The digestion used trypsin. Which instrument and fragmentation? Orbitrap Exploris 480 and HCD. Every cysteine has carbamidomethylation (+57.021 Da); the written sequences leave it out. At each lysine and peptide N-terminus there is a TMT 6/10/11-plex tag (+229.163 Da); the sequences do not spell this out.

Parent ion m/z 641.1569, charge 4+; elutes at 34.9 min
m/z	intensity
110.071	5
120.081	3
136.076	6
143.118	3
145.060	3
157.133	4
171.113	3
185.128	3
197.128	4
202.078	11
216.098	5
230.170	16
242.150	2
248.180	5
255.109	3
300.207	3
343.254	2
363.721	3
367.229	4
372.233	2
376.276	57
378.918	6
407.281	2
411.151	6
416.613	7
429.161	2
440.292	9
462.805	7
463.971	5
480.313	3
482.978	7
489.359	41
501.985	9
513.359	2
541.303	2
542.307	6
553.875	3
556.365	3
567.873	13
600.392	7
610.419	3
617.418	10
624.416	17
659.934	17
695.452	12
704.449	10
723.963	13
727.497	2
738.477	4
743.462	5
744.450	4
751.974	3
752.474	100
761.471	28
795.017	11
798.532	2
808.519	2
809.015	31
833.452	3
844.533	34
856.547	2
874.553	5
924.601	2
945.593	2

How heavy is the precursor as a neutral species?
Take the m/z, subtract 1.00728, multiply what remains by 4, and you get 2560.598 Da.

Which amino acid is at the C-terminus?
K, lysine.

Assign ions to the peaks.
376.276 = y1 | 489.359 = y2 | 617.418 = y3 | 704.449 = y4 | 761.471 = y5 | 874.553 = y6 | 945.593 = y7 | 367.229 = b1 | 480.313 = b2 | 924.601 = b4 | 462.805 = b4(2+) | 567.873 = b6(2+) | 378.918 = b6(3+) | 624.416 = b7(2+) | 416.613 = b7(3+) | 659.934 = b8(2+) | 440.292 = b8(3+) | 695.452 = b9(2+) | 463.971 = b9(3+) | 723.963 = b10(2+) | 482.978 = b10(3+) | 752.474 = b11(2+) | 501.985 = b11(3+) | 809.015 = b12(2+) | 844.533 = b13(2+) | 600.392 = y3-NH3 | 743.462 = y5-H2O | 744.450 = y5-NH3 | 372.233 = y5-H2O(2+) | 856.547 = y6-H2O | 143.118 = internal-GI-CO | 145.060 = internal-GS | 157.133 = internal-IA-CO | 171.113 = internal-GI | 185.128 = internal-IA | 216.098 = internal-SQ | 242.150 = internal-QI | 110.071 = imm. H | 230.170 = cleaved tag

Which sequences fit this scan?
HISKPLIAAGGIALGSQIK - 0.99

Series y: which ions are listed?
y1, y2, y3, y4, y5, y6 and y7.

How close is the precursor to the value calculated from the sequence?
A theoretical m/z of 641.1582 puts the error at -2.0 ppm.